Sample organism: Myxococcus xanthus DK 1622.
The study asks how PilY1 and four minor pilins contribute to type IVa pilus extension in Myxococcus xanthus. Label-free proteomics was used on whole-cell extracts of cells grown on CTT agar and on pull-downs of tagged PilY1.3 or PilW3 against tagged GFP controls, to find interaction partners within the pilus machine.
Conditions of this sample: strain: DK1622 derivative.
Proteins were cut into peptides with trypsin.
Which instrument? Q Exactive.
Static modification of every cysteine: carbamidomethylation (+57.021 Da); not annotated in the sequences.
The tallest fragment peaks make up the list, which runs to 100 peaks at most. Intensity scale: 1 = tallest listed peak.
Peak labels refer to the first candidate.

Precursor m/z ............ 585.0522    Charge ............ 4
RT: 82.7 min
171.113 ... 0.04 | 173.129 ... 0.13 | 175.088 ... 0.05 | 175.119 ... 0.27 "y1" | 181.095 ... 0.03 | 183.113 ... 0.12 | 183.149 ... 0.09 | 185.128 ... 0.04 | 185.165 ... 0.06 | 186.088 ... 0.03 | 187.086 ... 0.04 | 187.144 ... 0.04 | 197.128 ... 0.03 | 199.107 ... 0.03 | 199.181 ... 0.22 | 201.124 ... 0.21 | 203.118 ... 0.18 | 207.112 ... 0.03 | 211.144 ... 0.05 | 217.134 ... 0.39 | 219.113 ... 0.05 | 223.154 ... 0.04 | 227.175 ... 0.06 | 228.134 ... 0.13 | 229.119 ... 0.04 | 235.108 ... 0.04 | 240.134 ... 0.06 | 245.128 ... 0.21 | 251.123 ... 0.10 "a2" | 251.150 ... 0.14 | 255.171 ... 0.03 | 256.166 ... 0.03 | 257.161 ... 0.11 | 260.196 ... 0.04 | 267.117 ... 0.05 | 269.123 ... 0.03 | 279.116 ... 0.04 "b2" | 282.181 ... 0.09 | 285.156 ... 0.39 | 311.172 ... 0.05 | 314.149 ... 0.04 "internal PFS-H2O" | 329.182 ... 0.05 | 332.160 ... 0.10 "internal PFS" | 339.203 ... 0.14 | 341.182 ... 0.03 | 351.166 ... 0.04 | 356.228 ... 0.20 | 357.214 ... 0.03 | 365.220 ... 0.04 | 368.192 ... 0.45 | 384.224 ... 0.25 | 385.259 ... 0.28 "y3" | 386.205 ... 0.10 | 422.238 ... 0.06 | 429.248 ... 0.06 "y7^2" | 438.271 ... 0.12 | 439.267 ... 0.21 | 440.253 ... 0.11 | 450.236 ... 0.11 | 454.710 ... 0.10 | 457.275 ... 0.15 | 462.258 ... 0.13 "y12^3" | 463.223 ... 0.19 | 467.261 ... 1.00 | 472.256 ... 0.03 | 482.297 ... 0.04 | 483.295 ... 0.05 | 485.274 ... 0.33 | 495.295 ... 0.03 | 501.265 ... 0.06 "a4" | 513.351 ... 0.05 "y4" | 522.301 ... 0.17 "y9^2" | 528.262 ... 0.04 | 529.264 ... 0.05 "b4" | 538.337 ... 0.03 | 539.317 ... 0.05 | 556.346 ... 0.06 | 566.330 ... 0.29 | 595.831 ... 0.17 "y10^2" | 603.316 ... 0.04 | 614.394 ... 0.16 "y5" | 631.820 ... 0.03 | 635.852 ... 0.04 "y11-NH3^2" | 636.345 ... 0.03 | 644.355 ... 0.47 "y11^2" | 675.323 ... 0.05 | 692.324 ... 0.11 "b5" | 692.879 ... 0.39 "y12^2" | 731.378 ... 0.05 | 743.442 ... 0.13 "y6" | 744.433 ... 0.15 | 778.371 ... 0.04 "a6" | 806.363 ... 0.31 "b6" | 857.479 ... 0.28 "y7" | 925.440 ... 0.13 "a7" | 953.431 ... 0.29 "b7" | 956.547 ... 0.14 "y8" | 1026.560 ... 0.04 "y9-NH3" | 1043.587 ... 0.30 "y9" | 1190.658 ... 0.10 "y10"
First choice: FMLHYNFPPFSVNETKPLR
Estimated confidence: near certain
Mods: none
Theoretical neutral mass: 2336.1776 Da
Precursor mass error: +0.9 ppm
Share of listed intensity explained: 35%
Backbone bonds with an ion: 15 of 18
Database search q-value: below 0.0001
Source protein: Polyribonucleotide nucleotidyltransferase (pnp, Q1DAM1)
Residues: 376-394
Neutral mass: 2336.180 Da
Stretches of unproven order: F1-M2, L3-H4, P17-L18